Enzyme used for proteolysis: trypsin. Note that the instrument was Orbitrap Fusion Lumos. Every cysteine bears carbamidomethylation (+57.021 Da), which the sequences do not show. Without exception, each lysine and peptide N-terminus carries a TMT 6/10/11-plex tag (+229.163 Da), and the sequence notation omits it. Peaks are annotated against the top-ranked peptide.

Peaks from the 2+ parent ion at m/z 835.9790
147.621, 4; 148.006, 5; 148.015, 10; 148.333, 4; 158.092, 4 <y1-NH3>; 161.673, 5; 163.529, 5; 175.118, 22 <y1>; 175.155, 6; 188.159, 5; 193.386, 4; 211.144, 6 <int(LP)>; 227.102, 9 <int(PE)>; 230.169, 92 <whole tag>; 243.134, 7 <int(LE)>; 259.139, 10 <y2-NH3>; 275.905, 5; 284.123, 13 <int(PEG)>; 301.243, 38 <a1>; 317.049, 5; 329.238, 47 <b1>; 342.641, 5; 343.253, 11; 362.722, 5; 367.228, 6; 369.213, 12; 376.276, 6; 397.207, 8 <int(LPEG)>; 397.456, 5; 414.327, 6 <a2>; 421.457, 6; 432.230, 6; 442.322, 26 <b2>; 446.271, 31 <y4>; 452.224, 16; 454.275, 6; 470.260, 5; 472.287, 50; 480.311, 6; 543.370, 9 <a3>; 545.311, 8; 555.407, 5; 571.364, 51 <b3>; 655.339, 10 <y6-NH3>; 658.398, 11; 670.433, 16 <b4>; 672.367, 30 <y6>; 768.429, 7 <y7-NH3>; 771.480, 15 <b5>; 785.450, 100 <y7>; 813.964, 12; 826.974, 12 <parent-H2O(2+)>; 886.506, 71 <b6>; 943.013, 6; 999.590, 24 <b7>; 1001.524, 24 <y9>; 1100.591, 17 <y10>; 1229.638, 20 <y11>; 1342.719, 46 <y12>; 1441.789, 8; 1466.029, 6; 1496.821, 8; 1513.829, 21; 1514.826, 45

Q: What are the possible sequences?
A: VLEVTDLPEGITR (confidence 99%)

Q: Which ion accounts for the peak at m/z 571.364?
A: The ion at m/z 571.364 is b3, corresponding to the first 3 residues (VLE), charge 1+.

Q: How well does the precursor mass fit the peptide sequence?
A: From the calculated m/z, 835.9799, an error of -1.1 ppm follows.